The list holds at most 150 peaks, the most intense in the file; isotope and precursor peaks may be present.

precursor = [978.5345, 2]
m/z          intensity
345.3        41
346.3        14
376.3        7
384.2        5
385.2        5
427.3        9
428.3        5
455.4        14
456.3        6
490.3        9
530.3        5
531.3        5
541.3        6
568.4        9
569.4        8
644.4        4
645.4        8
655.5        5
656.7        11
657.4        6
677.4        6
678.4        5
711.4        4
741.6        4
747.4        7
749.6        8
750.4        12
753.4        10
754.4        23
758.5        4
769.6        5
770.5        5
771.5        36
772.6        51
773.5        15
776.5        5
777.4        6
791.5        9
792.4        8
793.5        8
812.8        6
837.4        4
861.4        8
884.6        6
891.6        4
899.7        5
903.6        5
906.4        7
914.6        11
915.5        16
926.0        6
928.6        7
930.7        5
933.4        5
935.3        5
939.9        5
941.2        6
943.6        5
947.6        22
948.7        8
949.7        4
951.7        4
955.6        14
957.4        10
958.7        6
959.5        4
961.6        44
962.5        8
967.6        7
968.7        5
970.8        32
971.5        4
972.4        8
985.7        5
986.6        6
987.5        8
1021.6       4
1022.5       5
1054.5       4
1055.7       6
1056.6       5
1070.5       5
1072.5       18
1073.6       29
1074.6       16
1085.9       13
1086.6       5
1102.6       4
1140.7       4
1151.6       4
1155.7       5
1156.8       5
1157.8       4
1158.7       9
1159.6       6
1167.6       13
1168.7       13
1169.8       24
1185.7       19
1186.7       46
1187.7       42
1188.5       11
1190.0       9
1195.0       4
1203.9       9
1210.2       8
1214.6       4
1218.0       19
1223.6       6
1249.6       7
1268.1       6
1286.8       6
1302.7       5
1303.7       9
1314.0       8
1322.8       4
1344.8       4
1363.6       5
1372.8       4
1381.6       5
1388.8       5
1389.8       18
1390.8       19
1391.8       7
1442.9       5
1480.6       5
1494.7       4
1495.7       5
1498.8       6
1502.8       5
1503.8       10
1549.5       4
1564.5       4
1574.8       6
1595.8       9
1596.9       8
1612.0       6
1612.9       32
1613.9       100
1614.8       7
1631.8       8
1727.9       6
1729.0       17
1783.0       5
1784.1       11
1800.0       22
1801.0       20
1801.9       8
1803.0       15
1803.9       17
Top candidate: [TMT6plex]-PGALSNSESIPTIDGLR, 75%; else none of these, 25%
Precursor neutral mass: 1955.054 Da
Ions assigned: 1187.7 y11+, 345.3 y3+, 771.5 y7+, 754.4 y7-NH3+, 1185.7 b10+, 1072.5 b9+, 455.4 b3+, 1168.7 b10-NH3+, 1167.6 b10-H2O+, 1188.5 y11+ isotope, 753.4 y7-H2O+, 568.4 b4+, 427.3 a3+, 967.6 b8-H2O+, 657.4 y6-NH3+, 884.6 y8+, 985.7 b8+, 384.2 b2+, 655.5 b5+, 1388.8 y13+, 769.6 b6+, 1054.5 b9-H2O+

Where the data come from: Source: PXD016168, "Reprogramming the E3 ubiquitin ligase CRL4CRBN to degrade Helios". Taxonomy: Homo sapiens. Sample details: run type: fraction series; strain: Jurkat; material: cells; health: T-cell acute lymphoblastic leukemia cell line; time: 4 hours; tmt channels: vehicle (DMSO) x3, ALV1 1 µM, ALV2 1 µM; fraction: 22. Peptides were generated by digestion with trypsin. The instrument in this experiment was Orbitrap Fusion Lumos; ions were fragmented by CID. Low-resolution MS/MS; allow 0.5 m/z on fragment masses.